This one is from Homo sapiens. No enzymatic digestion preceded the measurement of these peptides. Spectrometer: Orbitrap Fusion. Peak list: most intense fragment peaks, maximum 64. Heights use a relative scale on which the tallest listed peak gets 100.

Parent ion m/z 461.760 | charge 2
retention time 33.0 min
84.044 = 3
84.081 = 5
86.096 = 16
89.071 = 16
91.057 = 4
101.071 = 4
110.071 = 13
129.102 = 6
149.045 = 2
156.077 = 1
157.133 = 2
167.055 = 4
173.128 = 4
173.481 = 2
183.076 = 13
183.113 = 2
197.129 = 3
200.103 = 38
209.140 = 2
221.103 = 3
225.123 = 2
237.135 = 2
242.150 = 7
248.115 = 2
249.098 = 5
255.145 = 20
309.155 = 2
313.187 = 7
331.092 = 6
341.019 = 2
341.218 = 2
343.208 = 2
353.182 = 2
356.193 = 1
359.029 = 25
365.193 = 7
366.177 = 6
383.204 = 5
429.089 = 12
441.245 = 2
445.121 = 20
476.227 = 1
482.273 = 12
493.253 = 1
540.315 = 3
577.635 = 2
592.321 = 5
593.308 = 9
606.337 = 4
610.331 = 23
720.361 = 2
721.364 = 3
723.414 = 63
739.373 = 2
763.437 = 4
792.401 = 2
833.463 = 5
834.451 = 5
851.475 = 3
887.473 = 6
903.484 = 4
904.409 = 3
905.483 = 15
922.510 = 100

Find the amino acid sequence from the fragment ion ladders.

The precursor, m/z 461.760 with charge state 2+, has neutral mass 921.505 Da.

y ladder from the C-terminus, baseline water + proton = 19.018:
y2 255.145: +236.127 = perhaps H + V (order unknown)
y3 383.204: +128.059 = Q
y4 482.273: +99.069 = V
y5 610.331: +128.058 = Q
y6 723.414: +113.083 = L/I
y7 851.475: +128.061 = Q
Subtracting the last y ion from MH+: 71.04 = A

b series read N-terminus first; origin at a proton (1.007):
b2 200.103: +199.096 = perhaps A + Q (order unknown)
b3 313.187: +113.084 = L/I
b4 441.245: +128.058 = Q
b5 540.315: +99.070 = V
Gap from the last b ion to MH+ - H2O: 364.19 = a gap of unknown composition

Reading, N- to C-terminus: AQLQVQ[236.127] (unresolved stretches are given as masses). L = Leu or Ile.

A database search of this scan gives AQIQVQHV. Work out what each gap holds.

236.127 = HV (calculated 236.127)
Peptide mass: 921.503 Da (calculated).

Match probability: 0.99
Peak annotations: 255.145 = y2, 383.204 = y3, 482.273 = y4, 610.331 = y5, 723.414 = y6, 851.475 = y7, 200.103 = b2, 313.187 = b3, 441.245 = b4, 540.315 = b5, 237.135 = y2-H2O, 365.193 = y3-H2O, 366.177 = y3-NH3, 593.308 = y5-NH3, 834.451 = y7-NH3, 183.076 = b2-NH3, 922.510 = precursor, 242.150 = int(QI), 341.218 = int(IQV), 356.193 = int(QVQ), 493.253 = int(QVQH), 84.044 = imm(Q-NH3), 86.096 = imm(L/I), 101.071 = imm(Q), 110.071 = imm(H)